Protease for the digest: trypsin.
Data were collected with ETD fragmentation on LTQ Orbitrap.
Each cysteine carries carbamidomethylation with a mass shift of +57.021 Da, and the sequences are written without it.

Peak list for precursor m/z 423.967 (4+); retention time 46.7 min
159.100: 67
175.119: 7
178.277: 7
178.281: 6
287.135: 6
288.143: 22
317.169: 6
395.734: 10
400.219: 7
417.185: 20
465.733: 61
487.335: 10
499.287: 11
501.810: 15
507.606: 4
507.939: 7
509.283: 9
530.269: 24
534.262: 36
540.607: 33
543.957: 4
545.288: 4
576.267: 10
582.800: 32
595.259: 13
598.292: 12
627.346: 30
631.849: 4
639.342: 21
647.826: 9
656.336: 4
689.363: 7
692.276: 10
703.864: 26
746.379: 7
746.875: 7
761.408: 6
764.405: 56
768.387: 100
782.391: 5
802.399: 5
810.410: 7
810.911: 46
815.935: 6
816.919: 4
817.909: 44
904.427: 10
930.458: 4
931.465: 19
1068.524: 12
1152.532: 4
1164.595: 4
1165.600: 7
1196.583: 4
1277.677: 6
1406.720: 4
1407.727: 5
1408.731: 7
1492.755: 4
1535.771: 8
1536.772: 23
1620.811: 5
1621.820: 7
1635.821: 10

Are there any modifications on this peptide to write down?
Yes: oxidation on M10.

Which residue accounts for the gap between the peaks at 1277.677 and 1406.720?
Taking the difference yields 129.043, in agreement with glutamate (E), residue mass 129.043.

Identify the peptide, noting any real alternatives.
1. GDPIVQHRPM(ox)LEER (confidence 0.99)

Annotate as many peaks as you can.
159.10 (z1) | 175.12 (y1) | 287.14 (c3) | 288.14 (z2) | 400.22 (c4) | 417.19 (z3) | 465.73 (z7++) | 499.29 (c5) | 509.28 (c9++) | 530.27 (z4) | 534.26 (z8++) | 540.61 (z13+++) | 582.80 (c10++) | 598.29 (z9++) | 627.35 (c6) | 639.34 (c11++) | 647.83 (z10++) | 703.86 (c12++) | 764.41 (c7) | 768.39 (c13++) | 810.41 (z13++) | 930.46 (z7) | 931.47 (z7+H) | 1068.52 (z8+H) | 1164.60 (c10) | 1196.58 (z9+H) | 1277.68 (c11) | 1406.72 (c12) | 1407.73 (z11) | 1408.73 (z11+H) | 1535.77 (c13) | 1620.81 (z13+H) | 1621.82 (z13+H 13C) | 1635.82 (y13)

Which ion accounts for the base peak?
mz=768.387; ion=c13++; description=the first 13 residues (GDPIVQHRPMLEE), charge 2+

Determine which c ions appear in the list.
c3, c4, c5, c6, c7, c9, c10, c11, c12 and c13.

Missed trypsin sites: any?
No missed cleavages.